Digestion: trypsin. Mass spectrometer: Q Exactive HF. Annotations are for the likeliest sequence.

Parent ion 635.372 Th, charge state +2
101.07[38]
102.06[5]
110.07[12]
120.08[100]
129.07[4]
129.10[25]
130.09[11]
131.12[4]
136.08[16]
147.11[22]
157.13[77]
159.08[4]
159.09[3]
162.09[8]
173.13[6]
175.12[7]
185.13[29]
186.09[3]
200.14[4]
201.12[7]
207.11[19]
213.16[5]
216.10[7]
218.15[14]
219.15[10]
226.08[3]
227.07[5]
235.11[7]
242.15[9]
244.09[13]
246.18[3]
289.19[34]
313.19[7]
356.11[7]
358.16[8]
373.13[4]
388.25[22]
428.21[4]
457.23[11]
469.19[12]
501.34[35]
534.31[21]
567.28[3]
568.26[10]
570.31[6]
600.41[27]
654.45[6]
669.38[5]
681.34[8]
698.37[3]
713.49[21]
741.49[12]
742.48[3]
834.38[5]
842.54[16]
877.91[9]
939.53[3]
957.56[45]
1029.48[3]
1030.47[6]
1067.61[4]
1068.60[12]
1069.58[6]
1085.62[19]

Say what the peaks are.
147.11 is y1, 218.15 is y2, 289.19 is y3, 388.25 is y4, 501.34 is y5, 600.41 is y6, 713.49 is y7, 842.54 is y8, 957.56 is y9, 1085.62 is y10, 185.13 is b2, 313.19 is b3, 428.21 is b4, 129.10 is y1-H2O, 130.09 is y1-NH3, 200.14 is y2-H2O, 201.12 is y2-NH3, 1067.61 is y10-H2O, 1068.60 is y10-NH3, 534.31 is y10-H2O(2+), 157.13 is a2, 213.16 is int. LV, 216.10 is int. QD-CO, 242.15 is int. LQ, 244.09 is int. QD, 358.16 is int. DQ(+0.98)L, 373.13 is int. QDQ(+0.98), 457.23 is int. DQ(+0.98)LV, 101.07 is Q immonium

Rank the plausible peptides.
ALQDQ(+0.98)LVLVAAK 99%

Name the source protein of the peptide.
Angiotensinogen (AGT, P01019), residues 74 to 85.

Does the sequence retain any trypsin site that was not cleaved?
No missed sites.